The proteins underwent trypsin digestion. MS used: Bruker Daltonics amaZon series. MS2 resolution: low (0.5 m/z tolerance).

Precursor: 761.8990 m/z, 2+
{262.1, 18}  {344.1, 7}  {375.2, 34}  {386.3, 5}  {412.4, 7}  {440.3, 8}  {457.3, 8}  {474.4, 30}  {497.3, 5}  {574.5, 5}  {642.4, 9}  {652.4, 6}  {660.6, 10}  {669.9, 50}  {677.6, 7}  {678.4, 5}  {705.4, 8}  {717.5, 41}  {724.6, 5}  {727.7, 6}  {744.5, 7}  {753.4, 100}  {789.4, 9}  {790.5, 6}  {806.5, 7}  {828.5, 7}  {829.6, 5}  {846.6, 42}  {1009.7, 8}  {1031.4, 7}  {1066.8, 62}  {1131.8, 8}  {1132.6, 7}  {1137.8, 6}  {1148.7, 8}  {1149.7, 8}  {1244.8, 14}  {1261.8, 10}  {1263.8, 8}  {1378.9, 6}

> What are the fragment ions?
y10	1066.8
y13++	669.9
y8	846.6
y7	717.5
y3	375.2
y4	474.4
y2	262.1
b13-NH3	1244.8
b13	1261.8
y6	660.6
y6-H2O	642.4
b8-NH3	789.4
y14++	705.4
b12-NH3	1131.8
y9	1009.7
b5-NH3	440.3
b12	1148.7
b12-NH3 13C	1132.6
b11-H2O	1031.4
y8-H2O	828.5
b8	806.5
b7	677.6
y11	1137.8
b8-NH3 13C	790.5
b4	386.3
b6-NH3	497.3

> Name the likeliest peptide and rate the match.
1. IASNAGYEGSVVIDK [near certain]

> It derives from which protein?
Chaperonin GroEL (groL_1, A0A5K7ZKW5, Desulfosarcina ovata), residues 453 to 467 (other genes whose proteins hold it: 1).

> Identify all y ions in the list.
y2, y3, y4, y6, y7, y8, y9, y10, y11, y13 and y14.

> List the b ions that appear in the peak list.
b4, b7, b8, b12 and b13.

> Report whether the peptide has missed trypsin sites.
None were missed.